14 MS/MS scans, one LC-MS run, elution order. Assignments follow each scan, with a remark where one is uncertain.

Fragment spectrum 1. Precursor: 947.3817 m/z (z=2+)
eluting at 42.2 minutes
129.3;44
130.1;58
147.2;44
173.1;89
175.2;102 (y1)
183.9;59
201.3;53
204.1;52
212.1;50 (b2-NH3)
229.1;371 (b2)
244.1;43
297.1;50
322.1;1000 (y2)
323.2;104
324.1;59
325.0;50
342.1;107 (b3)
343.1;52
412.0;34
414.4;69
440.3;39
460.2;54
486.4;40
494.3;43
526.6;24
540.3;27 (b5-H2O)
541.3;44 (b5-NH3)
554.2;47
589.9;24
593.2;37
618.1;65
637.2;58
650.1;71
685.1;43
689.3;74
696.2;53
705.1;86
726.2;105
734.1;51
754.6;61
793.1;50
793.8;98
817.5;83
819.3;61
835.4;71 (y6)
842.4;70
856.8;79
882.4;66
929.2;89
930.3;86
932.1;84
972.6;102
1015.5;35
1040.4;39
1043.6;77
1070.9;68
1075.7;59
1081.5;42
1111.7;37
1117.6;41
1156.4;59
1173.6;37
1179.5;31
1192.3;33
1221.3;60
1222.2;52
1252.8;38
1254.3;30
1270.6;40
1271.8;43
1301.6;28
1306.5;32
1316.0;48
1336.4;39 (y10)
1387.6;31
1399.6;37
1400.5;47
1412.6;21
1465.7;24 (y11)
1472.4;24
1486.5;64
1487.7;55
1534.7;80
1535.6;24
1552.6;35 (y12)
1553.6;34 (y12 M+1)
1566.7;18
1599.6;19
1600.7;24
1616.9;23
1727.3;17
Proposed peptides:
#1 NNISENEEESQYC(+31.99)FR (85%)
Formula: C76H112N22O33S
Monoisotopic mass: 1892.7483 Da
Precursor mass error: +0.3 ppm
Share of listed intensity explained: 32%
Bonds covered: 7 of 14
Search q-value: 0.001
Precursor neutral mass: 1892.749 Da

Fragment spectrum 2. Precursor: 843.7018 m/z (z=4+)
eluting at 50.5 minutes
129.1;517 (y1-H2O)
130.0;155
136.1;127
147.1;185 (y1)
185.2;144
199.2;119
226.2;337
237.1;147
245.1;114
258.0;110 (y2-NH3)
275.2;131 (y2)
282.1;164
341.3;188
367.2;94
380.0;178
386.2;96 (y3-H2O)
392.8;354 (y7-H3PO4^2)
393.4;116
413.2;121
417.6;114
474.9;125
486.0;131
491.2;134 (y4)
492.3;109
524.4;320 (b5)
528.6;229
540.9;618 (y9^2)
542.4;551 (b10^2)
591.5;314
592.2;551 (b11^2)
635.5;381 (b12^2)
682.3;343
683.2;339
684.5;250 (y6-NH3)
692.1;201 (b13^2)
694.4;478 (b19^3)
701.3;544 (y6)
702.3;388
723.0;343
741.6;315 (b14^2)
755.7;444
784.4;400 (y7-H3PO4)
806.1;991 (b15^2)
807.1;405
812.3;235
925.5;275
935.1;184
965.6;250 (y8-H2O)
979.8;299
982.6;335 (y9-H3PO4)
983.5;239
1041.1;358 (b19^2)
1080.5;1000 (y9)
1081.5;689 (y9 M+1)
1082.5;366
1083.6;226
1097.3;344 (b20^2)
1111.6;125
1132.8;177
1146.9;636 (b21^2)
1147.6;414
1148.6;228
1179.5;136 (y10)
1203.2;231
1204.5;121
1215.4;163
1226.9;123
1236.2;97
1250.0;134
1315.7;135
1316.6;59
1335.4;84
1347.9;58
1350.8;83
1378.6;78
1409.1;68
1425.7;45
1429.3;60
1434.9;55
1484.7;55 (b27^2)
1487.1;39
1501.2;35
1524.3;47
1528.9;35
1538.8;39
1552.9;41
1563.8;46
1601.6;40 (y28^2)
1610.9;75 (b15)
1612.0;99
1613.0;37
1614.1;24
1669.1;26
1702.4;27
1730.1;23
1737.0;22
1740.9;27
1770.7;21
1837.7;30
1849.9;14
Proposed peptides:
#1 IGPKKPLPDHVSIVEPKDEIVPTT(+79.97)PISEQK (98%)
Formula: C149H248N37O49P
Monoisotopic mass: 3370.7789 Da
Precursor mass error: -0.2 ppm
Share of listed intensity explained: 52%
Bonds covered: 16 of 29
Precursor neutral mass: 3370.778 Da

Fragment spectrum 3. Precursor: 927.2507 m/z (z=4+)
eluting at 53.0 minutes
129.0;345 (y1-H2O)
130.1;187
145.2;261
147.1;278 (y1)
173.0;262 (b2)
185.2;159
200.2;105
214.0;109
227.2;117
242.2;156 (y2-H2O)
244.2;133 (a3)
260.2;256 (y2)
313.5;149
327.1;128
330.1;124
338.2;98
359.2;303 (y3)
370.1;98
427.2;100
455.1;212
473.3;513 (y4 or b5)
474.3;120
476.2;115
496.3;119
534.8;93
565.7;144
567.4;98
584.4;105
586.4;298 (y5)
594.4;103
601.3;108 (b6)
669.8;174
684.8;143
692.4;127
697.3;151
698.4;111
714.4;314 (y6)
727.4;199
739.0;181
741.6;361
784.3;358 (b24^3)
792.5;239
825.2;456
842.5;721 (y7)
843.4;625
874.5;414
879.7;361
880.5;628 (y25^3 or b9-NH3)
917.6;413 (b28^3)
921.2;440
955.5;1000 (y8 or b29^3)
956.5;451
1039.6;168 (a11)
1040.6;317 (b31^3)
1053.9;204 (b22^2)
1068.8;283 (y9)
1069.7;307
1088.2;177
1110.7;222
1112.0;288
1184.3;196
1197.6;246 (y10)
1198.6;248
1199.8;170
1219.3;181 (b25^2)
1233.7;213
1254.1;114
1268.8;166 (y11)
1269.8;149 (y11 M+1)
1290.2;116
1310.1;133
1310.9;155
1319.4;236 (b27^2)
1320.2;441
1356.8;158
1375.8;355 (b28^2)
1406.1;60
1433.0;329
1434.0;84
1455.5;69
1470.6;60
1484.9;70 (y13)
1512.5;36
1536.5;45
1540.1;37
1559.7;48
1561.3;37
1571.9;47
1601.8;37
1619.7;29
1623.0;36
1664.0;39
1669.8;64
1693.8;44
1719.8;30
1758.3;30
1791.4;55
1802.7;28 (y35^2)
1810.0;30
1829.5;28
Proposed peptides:
#1 TAVSNKPAQGIGKKPATVGNGEDESAELIQQINVLK selected as M+1 (60%)
#2 TAVSNKPAQGIGKKPATVGN(+0.98)GEDESAELIQQINVLK (20%)
#3 TAVSNKPAQGIGKKPATVGNGEDESAELIQ(+0.98)QINVLK (5%)
Precursor neutral mass: 3704.974 Da (M+1 peak)

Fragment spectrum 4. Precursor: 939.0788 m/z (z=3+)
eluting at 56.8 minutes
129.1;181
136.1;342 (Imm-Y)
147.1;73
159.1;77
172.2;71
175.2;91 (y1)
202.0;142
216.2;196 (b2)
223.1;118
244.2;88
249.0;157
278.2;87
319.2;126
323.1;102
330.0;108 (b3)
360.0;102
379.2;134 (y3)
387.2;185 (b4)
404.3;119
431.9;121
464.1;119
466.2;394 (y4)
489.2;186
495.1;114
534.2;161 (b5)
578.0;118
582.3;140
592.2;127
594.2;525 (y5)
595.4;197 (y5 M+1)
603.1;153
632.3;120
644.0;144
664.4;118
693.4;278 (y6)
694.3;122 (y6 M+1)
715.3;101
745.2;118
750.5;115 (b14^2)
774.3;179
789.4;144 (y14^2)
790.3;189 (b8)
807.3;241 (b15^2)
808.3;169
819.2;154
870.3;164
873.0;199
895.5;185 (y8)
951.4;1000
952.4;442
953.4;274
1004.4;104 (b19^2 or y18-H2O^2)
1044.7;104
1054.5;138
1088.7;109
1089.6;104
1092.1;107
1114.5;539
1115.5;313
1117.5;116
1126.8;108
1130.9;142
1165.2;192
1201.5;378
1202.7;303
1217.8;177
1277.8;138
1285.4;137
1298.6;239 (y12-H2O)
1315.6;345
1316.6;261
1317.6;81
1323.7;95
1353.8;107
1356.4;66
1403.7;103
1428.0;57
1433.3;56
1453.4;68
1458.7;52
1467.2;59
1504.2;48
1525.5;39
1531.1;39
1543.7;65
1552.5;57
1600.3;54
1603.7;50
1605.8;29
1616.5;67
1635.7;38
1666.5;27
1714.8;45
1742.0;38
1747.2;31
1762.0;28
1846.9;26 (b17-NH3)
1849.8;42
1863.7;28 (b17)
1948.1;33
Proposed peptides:
#1 SQNGFGAQNYNGNFNSYGSN(+0.98)VQSGFR (35%)
#2 SQNGFGAQNYNGNFNSYGSNVQSGFR selected as M+1 (20%)
#3 SQNGFGAQNYNGNFNSYGSNVQ(+0.98)SGFR (20%)
#4 SQNGFGAQNYN(+0.98)GNFNSYGSNVQSGFR (10%)
Precursor neutral mass: 2814.215 Da

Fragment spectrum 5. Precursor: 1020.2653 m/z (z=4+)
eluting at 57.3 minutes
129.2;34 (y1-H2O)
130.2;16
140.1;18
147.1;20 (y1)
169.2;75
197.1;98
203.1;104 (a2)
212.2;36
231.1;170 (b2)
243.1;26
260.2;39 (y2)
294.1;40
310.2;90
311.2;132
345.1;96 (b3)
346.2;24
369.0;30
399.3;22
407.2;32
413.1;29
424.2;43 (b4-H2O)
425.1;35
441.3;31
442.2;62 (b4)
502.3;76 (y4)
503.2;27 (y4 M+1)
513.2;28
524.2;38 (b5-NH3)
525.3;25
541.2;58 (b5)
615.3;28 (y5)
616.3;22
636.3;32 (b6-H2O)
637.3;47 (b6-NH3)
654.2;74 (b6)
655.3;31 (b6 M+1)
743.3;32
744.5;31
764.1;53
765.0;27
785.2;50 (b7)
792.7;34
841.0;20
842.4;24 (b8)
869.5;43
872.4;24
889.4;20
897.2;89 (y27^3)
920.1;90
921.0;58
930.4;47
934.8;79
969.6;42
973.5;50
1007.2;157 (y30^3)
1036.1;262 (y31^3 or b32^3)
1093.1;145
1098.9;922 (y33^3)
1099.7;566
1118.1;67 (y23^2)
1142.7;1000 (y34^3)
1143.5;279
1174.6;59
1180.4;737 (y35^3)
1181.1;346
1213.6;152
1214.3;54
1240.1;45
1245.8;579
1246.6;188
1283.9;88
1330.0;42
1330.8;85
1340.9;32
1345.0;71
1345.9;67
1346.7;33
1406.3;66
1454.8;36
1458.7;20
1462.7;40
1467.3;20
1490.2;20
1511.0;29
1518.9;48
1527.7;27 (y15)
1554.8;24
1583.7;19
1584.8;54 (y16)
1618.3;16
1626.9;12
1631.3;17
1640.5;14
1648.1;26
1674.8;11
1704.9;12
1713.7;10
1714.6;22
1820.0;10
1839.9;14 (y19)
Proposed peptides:
#1 TENPVLMGMSSQNGQLRGPLKPSAGPGGGGTQTQQ(+0.98)INQLK (30%)
#2 TENPVLMGMSSQNGQLRGPLKPSAGPGGGGTQTQ(+0.98)QINQLK (25%)
#3 TENPVLMGMSSQNGQLRGPLKPSAGPGGGGTQTQQINQ(+0.98)LK (20%)
#4 TENPVLMGMSSQNGQLRGPLKPSAGPGGGGTQTQQIN(+0.98)QLK (15%)
Localization is not certain.
Species: Xenopus laevis
Precursor neutral mass: 4077.032 Da

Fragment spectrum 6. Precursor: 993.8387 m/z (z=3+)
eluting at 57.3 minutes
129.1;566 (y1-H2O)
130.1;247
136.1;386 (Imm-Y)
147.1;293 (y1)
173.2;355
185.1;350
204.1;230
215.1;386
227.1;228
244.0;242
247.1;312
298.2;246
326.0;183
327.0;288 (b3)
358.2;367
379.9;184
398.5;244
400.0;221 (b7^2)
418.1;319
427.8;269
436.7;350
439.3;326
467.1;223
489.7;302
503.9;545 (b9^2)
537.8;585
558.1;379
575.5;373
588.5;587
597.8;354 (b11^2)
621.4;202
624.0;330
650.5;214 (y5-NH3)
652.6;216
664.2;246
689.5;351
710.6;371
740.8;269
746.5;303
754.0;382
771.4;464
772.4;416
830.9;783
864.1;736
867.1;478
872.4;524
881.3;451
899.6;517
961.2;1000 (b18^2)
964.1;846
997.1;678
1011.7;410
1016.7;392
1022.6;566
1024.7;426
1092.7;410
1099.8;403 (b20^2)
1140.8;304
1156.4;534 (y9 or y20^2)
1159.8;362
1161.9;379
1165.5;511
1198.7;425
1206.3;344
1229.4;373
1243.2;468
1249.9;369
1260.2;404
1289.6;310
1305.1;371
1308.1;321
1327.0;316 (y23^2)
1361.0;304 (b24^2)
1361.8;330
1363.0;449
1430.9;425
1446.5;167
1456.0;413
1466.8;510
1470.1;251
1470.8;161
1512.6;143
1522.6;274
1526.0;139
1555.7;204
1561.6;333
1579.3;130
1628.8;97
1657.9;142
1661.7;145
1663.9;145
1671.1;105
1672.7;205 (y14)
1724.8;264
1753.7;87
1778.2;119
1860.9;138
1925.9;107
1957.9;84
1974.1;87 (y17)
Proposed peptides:
#1 LRGNEVQ(+0.98)AHSTLLSQTSPYNDMYIIK (25%)
#2 LRGNEVQAHSTLLSQTSPYNDMYIIK selected as M+1 (25%)
#3 LRGN(+0.98)EVQAHSTLLSQTSPYNDMYIIK (25%)
Precursor neutral mass: 2978.494 Da

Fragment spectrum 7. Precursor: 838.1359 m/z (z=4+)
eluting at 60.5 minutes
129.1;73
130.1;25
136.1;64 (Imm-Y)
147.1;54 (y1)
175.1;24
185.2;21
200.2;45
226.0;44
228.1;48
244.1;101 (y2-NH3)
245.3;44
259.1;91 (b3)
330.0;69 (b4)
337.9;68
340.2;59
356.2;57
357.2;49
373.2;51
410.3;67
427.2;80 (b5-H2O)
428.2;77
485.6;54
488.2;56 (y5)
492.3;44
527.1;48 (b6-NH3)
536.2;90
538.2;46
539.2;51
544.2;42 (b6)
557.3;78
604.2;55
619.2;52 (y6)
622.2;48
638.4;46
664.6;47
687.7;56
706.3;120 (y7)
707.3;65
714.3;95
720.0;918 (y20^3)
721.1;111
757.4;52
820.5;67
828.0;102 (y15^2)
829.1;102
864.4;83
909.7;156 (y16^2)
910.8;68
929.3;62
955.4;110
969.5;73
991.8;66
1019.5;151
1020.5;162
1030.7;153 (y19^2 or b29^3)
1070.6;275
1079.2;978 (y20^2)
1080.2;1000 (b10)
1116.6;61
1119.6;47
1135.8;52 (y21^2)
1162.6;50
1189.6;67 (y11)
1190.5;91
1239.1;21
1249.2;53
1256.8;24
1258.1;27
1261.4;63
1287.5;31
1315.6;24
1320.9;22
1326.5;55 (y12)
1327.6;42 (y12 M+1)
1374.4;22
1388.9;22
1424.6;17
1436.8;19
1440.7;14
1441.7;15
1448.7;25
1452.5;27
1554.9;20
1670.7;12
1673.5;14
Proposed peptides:
#1 SGNADVYEN(+0.98)EIPGGQYTNLHFQAHSMGLGNK (65%)
#2 SGNADVYENEIPGGQYTNLHFQ(+0.98)AHSMGLGNK (25%)
Localization is not certain.
Precursor neutral mass: 3348.514 Da

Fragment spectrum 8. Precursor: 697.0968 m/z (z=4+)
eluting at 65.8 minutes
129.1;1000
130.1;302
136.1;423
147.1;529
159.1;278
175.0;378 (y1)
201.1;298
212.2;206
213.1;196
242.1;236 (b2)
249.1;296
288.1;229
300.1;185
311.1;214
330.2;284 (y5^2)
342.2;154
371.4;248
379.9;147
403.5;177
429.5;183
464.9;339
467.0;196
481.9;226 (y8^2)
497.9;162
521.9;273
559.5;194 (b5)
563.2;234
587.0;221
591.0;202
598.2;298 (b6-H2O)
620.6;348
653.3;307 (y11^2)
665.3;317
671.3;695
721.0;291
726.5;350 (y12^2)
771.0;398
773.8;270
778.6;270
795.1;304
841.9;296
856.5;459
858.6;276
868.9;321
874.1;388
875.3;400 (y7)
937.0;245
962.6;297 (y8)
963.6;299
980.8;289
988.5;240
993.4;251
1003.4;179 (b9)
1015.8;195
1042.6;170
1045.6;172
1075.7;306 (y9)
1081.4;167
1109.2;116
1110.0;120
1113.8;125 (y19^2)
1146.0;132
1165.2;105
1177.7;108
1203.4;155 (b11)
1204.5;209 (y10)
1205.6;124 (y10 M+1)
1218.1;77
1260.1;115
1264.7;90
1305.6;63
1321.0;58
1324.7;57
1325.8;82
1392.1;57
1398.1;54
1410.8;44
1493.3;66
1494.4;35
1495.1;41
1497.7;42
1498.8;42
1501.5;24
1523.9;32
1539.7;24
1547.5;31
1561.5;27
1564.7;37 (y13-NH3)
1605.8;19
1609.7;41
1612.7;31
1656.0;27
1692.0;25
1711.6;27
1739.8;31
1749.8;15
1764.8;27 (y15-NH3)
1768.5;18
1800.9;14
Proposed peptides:
#1 KLFLGGEEEAEEFTELSSEDQLKR selected as M+1 (99%)
Formula: C121H190N30O45
Monoisotopic mass: 2783.3501 Da
Share of listed intensity explained: 21%
Bonds covered: 12 of 23
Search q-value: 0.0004
Precursor neutral mass: 2784.358 Da (M+1 peak)

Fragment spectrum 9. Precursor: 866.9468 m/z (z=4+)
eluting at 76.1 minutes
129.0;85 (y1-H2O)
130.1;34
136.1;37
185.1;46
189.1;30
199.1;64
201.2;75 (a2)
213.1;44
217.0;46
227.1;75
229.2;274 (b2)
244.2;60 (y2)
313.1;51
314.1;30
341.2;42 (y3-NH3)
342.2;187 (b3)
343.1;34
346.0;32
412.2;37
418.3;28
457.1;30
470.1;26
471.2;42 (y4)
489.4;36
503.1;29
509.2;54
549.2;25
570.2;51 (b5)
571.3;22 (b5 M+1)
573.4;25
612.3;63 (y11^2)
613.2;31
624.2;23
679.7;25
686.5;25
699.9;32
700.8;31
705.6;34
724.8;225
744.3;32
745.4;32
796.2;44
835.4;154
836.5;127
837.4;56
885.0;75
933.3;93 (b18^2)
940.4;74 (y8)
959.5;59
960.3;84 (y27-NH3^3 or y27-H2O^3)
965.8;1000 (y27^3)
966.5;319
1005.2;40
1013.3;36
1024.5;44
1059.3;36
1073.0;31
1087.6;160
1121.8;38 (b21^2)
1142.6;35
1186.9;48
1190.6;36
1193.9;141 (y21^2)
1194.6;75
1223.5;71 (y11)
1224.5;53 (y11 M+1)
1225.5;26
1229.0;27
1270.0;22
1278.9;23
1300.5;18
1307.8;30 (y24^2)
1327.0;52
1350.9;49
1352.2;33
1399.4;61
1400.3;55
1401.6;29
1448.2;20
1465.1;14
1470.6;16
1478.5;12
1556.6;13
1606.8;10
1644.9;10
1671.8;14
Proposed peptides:
#1 VEILDPPSGAVPGDRITFQ(+0.98)TFPGEPDKELNPK (65%)
Precursor neutral mass: 3463.758 Da

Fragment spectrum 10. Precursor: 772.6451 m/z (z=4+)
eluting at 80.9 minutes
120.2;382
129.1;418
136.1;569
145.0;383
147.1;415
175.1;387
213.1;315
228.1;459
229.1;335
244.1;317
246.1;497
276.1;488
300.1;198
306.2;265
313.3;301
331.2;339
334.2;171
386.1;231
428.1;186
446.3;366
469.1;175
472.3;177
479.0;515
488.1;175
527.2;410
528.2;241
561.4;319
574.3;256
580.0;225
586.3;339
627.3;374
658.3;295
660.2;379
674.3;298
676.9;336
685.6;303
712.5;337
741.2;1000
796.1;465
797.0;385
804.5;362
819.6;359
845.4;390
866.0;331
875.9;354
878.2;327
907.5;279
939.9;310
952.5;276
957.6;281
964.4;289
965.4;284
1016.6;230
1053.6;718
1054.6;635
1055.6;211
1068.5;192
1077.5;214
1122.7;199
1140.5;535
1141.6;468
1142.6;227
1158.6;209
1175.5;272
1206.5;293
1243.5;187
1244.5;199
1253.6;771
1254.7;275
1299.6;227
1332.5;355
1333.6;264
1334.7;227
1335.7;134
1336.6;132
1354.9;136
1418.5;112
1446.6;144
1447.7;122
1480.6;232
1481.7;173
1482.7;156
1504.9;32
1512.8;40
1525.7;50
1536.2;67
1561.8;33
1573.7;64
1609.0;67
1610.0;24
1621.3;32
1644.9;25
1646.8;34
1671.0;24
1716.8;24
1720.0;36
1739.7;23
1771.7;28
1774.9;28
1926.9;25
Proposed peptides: no reliable match
Precursor neutral mass: 3086.551 Da

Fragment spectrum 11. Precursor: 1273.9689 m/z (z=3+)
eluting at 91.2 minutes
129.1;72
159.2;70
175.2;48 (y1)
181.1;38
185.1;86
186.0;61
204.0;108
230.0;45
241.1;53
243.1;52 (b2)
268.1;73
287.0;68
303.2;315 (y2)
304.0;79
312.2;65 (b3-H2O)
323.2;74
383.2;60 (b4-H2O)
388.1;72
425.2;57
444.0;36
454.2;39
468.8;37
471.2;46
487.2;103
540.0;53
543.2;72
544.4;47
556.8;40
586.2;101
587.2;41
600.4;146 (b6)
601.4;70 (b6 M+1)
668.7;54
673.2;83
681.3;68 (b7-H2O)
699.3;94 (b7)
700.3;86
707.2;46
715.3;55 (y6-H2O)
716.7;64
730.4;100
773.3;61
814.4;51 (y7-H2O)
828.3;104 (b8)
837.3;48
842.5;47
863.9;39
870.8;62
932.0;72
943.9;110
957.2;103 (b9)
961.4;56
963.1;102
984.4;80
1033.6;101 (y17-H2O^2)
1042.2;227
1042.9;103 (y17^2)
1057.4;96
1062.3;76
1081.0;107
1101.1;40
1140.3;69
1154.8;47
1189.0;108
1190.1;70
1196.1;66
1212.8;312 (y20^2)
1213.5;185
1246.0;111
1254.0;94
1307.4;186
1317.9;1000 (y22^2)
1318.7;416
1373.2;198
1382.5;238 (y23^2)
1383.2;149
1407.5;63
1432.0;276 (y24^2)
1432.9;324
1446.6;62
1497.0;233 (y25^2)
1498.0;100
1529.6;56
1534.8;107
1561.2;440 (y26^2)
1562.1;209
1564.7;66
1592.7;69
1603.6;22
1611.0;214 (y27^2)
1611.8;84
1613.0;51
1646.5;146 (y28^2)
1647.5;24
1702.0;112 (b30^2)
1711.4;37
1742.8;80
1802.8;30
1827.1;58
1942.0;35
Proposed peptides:
#1 IESAQAVEEVEPLPEDYYTRPIN(+0.98)LTEVTTLDQR (50%)
Precursor neutral mass: 3818.885 Da

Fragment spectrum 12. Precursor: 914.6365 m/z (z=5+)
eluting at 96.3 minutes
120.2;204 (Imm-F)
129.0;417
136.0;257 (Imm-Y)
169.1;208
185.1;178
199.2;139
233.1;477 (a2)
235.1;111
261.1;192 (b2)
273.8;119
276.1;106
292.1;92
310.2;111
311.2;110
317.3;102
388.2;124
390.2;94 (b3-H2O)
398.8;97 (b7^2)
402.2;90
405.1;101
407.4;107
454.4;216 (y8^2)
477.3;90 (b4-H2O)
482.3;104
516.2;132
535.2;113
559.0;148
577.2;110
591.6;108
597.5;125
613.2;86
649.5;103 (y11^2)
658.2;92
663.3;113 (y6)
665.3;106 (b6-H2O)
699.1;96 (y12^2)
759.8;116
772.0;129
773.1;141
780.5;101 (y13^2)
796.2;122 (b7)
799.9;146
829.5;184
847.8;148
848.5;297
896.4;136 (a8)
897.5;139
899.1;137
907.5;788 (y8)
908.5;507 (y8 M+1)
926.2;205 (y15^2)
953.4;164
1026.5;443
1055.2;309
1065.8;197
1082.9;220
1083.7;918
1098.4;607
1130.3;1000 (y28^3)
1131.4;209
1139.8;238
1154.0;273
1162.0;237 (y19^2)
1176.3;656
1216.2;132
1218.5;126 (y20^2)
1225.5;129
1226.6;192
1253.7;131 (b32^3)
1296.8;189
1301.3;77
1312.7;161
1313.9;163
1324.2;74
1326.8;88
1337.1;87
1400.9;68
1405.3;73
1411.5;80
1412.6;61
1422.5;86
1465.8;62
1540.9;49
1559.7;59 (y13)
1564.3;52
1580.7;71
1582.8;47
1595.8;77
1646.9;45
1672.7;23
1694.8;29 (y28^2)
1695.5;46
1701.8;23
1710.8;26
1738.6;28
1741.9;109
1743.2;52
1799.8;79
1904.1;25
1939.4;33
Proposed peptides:
#1 EMFSGMLQSVAPPHEEFTDIKEVDYQYVDFKPFISSNSR selected as M+1 (65%)
#2 EMFSGMLQSVAPPHEEFTDIKEVDYQ(+0.98)YVDFKPFISSNSR (25%)
The extra dalton could be deamidation or an isotope peak.
Precursor neutral mass: 4568.146 Da (M+1 peak)

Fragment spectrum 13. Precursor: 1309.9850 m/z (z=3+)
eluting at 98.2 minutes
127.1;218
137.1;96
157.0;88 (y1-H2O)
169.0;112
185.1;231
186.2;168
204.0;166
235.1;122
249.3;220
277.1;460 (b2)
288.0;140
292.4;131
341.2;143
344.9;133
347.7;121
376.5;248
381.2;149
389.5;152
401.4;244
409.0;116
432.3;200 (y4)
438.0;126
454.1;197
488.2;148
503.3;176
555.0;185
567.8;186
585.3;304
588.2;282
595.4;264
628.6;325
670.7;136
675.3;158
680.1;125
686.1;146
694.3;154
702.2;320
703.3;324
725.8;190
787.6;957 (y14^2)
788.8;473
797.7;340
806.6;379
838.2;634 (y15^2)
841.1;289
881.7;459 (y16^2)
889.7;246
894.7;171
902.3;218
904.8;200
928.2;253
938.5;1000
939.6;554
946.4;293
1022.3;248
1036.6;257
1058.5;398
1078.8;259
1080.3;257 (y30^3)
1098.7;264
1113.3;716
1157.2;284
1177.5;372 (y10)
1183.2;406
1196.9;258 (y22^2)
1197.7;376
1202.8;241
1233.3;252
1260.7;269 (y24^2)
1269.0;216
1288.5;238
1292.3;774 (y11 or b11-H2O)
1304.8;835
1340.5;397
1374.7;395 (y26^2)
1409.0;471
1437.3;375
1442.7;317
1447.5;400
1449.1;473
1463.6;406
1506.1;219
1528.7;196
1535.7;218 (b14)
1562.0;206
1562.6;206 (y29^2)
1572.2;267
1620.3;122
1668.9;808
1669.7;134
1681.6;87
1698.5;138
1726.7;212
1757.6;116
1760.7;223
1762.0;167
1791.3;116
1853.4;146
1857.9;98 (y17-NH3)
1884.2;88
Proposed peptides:
#1 IYAEDPDNNFMPGAGPLLHLSTPPSDVFTRIETGVR selected as M+1 (45%)
#2 IYAEDPDNN(+0.98)FMPGAGPLLHLSTPPSDVFTRIETGVR (20%)
#3 IYAEDPDN(+0.98)NFMPGAGPLLHLSTPPSDVFTRIETGVR (15%)
Precursor neutral mass: 3926.933 Da (M+1 peak)

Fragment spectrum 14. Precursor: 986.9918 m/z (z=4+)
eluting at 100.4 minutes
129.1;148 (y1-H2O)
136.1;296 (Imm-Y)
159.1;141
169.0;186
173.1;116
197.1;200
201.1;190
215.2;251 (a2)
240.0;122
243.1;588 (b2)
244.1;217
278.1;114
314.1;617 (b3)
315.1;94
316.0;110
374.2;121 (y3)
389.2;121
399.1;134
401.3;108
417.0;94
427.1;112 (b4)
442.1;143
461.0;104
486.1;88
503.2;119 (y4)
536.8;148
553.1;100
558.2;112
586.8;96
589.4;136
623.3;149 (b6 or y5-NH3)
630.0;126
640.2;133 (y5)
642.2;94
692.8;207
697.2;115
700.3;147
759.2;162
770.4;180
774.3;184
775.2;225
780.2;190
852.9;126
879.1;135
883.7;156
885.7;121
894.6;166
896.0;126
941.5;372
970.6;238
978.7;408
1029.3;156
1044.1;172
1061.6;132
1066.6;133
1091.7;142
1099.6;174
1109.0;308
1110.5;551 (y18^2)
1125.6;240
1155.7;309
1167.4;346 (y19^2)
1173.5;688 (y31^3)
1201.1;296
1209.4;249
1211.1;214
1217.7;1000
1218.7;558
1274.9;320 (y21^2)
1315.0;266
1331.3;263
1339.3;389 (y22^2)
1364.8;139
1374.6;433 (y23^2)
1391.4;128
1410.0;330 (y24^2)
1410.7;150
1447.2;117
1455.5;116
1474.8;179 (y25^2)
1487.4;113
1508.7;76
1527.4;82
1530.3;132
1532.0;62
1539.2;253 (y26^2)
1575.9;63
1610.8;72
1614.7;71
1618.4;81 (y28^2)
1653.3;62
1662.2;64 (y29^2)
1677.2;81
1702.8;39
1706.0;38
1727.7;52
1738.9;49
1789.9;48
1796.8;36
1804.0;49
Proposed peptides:
#1 LEALPVSSAEEAAEITDN(+0.98)TDVELMRTEYLLHEVQK (60%)
#2 LEALPVSSAEEAAEITDNTDVELMR(+0.98)TEYLLHEVQK (10%)
Localization is not certain.
Precursor neutral mass: 3943.938 Da

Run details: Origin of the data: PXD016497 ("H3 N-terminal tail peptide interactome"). The sample analysed here came from Xenopus laevis. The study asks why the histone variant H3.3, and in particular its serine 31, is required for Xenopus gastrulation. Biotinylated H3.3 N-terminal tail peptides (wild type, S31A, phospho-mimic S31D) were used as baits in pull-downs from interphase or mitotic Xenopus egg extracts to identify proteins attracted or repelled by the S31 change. Experimental condition: material: egg extract; extract: biotinylated H3.3 N-terminal tail peptide pull-down, streptavidin beads. Proteins were digested with trypsin. Instrument: Orbitrap Fusion; fragmentation: HCD. Fragment tolerance: 0.5 m/z.